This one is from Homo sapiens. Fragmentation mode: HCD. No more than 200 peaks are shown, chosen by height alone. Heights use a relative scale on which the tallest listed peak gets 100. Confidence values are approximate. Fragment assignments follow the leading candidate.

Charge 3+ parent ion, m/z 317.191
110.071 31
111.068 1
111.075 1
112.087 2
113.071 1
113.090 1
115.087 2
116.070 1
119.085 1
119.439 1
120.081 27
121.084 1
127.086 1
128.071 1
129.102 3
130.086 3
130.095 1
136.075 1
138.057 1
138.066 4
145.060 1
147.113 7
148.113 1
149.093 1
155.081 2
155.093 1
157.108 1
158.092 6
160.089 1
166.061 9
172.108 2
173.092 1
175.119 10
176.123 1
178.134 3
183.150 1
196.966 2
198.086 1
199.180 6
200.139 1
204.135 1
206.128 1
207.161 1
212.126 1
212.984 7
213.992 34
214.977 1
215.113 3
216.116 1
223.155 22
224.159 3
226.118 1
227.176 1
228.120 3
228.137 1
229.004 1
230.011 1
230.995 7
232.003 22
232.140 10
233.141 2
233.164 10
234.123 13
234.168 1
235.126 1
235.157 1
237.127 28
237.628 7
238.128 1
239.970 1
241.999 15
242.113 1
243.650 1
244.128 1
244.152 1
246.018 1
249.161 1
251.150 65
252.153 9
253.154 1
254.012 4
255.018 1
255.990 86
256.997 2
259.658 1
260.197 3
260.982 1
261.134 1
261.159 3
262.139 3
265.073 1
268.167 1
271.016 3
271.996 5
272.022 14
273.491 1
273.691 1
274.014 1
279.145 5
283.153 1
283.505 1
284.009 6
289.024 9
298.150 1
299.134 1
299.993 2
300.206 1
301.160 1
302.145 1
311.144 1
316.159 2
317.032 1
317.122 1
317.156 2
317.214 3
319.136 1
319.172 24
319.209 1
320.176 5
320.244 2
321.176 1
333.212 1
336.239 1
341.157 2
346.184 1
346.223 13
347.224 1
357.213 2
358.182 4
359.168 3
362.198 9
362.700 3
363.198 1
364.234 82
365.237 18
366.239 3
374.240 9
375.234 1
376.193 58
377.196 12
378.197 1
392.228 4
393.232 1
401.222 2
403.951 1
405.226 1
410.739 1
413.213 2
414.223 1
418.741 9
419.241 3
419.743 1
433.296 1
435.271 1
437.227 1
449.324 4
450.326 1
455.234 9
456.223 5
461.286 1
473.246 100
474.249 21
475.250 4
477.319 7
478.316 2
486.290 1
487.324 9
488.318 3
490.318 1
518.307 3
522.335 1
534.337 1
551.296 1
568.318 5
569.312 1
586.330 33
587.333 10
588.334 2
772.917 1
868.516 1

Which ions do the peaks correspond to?
175.119: y1
232.140: y2
319.172: y3
160.089: y3^2+
376.193: y4
473.246: y5
237.127: y5^2+
586.330: y6
362.198: y7^2+
418.741: y8^2+
227.176: b2
364.234: b3
477.319: b4
157.108: y1-18
158.092: y1-17
215.113: y2-17
301.160: y3-18
302.145: y3-17
358.182: y4-18
359.168: y4-17
455.234: y5-18
456.223: y5-17
228.120: y5-18^2+
568.318: y6-18
346.223: b3-18
199.180: a2
336.239: a3
449.324: a4
127.086: int(PG-28)
145.060: int(GS)
155.081: int(PG)
223.155: int(LH-28)
242.113: int(PGS)
251.150: int(LH)
268.167: int(LPG)
299.134: int(PGSG)
405.226: int(HLPG)
461.286: int(LHLP)
110.071: imm H
112.087: imm R-17
111.075: imm H isotope
113.090: imm R-17 isotope
176.123: y1 isotope
216.116: y2-17 isotope
224.159: int(LH-28) isotope
233.141: y2 isotope
237.628: y5^2+ isotope
238.128: y5^2+ 2nd isotope
252.153: int(LH) isotope
253.154: int(LH) 2nd isotope
320.176: y3 isotope
347.224: b3-18 isotope
362.700: y7^2+ isotope
363.198: y7^2+ 2nd isotope
365.237: b3 isotope
366.239: b3 2nd isotope
377.196: y4 isotope
378.197: y4 2nd isotope
419.241: y8^2+ isotope
419.743: y8^2+ 2nd isotope
450.326: a4 isotope
474.249: y5 isotope
475.250: y5 2nd isotope
587.333: y6 isotope
588.334: y6 2nd isotope

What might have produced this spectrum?
LLHLPGSGR
Reliability: 99%

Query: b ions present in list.
b2, b3 and b4.